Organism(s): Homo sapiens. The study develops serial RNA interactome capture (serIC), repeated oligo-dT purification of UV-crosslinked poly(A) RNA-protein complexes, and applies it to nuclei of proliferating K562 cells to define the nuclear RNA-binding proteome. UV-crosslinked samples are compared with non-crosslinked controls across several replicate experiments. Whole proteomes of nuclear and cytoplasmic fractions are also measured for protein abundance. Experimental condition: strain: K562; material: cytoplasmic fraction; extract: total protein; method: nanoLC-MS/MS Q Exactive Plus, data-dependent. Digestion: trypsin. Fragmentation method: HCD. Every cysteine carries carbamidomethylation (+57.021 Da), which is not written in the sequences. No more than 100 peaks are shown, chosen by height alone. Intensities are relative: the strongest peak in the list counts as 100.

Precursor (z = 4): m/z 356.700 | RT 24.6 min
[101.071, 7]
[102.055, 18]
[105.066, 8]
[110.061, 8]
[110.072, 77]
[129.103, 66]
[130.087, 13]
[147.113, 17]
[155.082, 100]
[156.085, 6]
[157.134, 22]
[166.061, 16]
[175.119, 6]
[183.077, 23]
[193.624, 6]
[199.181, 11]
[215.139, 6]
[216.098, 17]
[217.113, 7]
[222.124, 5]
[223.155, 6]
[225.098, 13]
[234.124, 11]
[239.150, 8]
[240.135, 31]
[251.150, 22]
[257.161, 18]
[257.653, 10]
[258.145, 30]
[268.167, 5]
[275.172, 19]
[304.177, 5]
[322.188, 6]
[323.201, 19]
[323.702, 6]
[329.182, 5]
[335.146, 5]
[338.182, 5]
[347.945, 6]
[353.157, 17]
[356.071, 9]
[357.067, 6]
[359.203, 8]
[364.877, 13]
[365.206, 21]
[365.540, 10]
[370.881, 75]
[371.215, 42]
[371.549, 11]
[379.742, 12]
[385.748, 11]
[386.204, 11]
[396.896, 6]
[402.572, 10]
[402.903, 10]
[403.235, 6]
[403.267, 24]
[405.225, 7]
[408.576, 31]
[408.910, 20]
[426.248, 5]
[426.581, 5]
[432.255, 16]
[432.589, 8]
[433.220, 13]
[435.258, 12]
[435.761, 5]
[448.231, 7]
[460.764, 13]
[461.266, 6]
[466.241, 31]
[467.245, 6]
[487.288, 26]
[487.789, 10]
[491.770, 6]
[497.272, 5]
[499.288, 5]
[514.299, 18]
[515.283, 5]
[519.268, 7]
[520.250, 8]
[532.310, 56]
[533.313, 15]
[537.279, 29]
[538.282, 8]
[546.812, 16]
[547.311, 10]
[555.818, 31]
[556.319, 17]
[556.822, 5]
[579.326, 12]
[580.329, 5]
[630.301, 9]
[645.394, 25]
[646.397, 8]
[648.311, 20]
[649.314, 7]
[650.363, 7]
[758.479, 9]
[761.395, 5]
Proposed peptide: EAIHSQLLEKQK
Confidence: 0.90
Mods: none; Elemental formula: C62H106N18O20; Theoretical neutral mass: 1422.7831 Da; Share of listed intensity explained: 68%; Bonds covered: 10 of 11; Source protein: Prefoldin subunit 1 (PFDN1, O60925); Protein positions: 74-85; Species: Homo sapiens; Measured neutral mass: 1422.771 Da; Residues the ladder does not order: S5-Q6
Matched peaks:
- 110.072: imm(H)
- 370.881: y9+++
- 129.103: y1-H2O
- 532.310: y4
- 371.215: y9+++ isotope
- 466.241: internal IHSQ
- 555.818: y9++
- 408.576: y10+++
- 258.145: y2-NH3
- 487.288: y8++
- 645.394: y5
- 403.267: y3
- 183.077: b2-H2O
- 251.150: internal IH
- 648.311: b6-H2O
- 408.910: y10+++ isotope
- 323.201: y5++
- 275.172: y2
- 257.161: y2-H2O
- 514.299: y4-H2O
- 102.055: a1
- 216.098: internal SQ
- 556.319: y9++ isotope
- 147.113: y1
- 353.157: internal HSQ
- 546.812: y9-H2O++
- 432.255: y11+++
- 533.313: y4 isotope
- 130.087: y1-NH3
- 225.098: internal HS
- 433.220: b4-H2O
- 379.742: y6++
- 435.258: y7-NH3++
- 371.549: y9+++ 2nd isotope
- 386.204: internal EKQ
- 487.789: y8++ isotope
- 257.653: y4-H2O++
- 547.311: y9-H2O++ isotope
- 758.479: y6
- 432.589: y11+++ isotope
- 520.250: b5-H2O
- 646.397: y5 isotope
- 101.071: imm(Q)
- 217.113: b4-H2O++
- 649.314: b6-H2O isotope
- 322.188: internal AIH
- 467.245: internal IHSQ isotope
- 193.624: y3-NH3++
- 323.702: y5++ isotope
- 223.155: internal IH-CO
- 761.395: b7-H2O
- 335.146: internal HSQ-H2O
- 435.761: y7-NH3++ isotope
- 329.182: internal SQL
- 515.283: y4-NH3
- 499.288: internal LEKQ
- 338.182: internal IHS
- 556.822: y9++ 2nd isotope